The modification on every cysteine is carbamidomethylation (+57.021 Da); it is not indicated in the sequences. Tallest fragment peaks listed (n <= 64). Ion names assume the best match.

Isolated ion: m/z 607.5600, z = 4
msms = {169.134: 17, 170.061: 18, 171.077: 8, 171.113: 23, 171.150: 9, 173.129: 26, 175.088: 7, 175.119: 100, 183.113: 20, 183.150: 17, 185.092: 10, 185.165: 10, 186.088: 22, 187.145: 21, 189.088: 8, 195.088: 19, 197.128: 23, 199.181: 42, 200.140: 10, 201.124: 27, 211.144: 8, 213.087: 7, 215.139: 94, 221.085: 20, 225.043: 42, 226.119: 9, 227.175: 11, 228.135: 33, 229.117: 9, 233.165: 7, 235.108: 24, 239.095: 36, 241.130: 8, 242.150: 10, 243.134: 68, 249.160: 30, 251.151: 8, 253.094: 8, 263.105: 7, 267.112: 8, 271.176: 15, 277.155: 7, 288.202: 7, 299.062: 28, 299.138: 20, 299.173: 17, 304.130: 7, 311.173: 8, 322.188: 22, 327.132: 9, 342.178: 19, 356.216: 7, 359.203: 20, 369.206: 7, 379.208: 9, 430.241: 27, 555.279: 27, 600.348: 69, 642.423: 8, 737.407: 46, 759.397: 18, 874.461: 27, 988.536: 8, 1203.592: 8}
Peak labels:
175.119 → y1
359.203 → y3
430.241 → y4
600.348 → y6
737.407 → y7
369.206 → y7^2
874.461 → y8
1203.592 → y11
243.134 → b2
356.216 → b3
342.178 → y3-NH3
215.139 → a2
186.088 → internal-GGA
228.135 → internal-LGG
242.150 → internal-GIA
299.173 → internal-LGGA
379.208 → internal-HGIA
Interpretation: LELLGGAMYYLEAEHHGIAPSR
Est. probability: 90%
Next best: none in contention
Molecular formula: C109H167N29O32S; Mass error: +2.3 ppm; Matched intensity: 44%; Bond coverage: 9 of 21; Protein: Fibrocystin (PKHD1, P08F94); Species: Homo sapiens; Observed mass: 2426.211 Da

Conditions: Sample species: Homo sapiens. Sample details: material: urinary exosomes. Proteins were digested with trypsin. The fragmentation method was HCD.